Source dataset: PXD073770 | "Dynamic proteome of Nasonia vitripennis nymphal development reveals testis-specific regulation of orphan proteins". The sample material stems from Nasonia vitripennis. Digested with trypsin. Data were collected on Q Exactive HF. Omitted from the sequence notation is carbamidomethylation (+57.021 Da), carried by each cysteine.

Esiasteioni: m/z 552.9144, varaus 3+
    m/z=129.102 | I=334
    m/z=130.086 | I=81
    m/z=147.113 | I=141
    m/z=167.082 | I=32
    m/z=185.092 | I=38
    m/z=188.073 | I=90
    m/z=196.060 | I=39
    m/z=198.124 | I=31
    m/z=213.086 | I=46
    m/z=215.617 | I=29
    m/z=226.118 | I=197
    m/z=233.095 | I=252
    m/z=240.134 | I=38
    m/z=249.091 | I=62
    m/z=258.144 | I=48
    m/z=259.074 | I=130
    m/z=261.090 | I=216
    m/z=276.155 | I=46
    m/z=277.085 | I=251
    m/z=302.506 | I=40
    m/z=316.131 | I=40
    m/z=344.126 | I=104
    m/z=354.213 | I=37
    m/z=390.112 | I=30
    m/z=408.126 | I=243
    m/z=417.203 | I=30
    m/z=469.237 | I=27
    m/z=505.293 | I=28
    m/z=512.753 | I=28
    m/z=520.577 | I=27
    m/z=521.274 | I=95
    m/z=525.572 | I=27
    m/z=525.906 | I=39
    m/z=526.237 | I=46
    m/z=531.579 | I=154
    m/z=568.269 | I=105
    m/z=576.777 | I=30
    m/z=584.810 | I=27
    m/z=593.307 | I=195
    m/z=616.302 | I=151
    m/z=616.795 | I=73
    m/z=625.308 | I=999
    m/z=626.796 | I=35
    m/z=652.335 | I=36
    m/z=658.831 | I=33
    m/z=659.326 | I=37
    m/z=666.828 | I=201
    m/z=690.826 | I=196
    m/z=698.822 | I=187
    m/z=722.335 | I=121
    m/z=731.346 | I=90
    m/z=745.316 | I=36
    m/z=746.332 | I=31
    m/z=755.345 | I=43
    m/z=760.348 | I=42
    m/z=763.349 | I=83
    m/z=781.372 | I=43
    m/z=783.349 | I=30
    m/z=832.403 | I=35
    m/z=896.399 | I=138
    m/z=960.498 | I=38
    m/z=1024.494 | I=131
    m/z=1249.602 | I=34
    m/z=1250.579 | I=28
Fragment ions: 147.113 y1; 276.155 y2; 505.293 y4; 652.335 y5; 781.372 y6; 896.399 y7; 1024.494 y8; 512.753 y8++; 576.777 y9++; 1249.602 y10; 625.308 y10++; 690.826 y11++; 755.345 y12++; 277.085 b2; 408.126 b3; 129.102 y1-H2O; 130.086 y1-NH3; 258.144 y2-H2O; 832.403 y7-CH4SO; 960.498 y8-CH4SO; 568.269 y9-NH3++; 593.307 y10-CH4SO++; 616.302 y10-H2O++; 616.795 y10-NH3++; 658.831 y11-CH4SO++; 746.332 y12-H2O++; 213.086 b2-CH4SO; 259.074 b2-H2O; 344.126 b3-CH4SO; 390.112 b3-H2O; 249.091 a2; 531.579 p-CH4SO+++; 198.124 int PQ-CO; 226.118 int PQ; 233.095 int EM-CO; 261.090 int EM; 354.213 int PQK; 469.237 int PQKD; 745.316 int PQKDEM(ox)
Candidate: M(ox)EMPQKDEM(ox)TKEK (low, 60%); or MEM(ox)PQKDEM(ox)TKEK (low, 40%)
The doubt is over which residue is modified.
Protein: Uncharacterized protein (A0A7M7IMA8)
Location: 441-453
Neutral mass: 1655.721 Da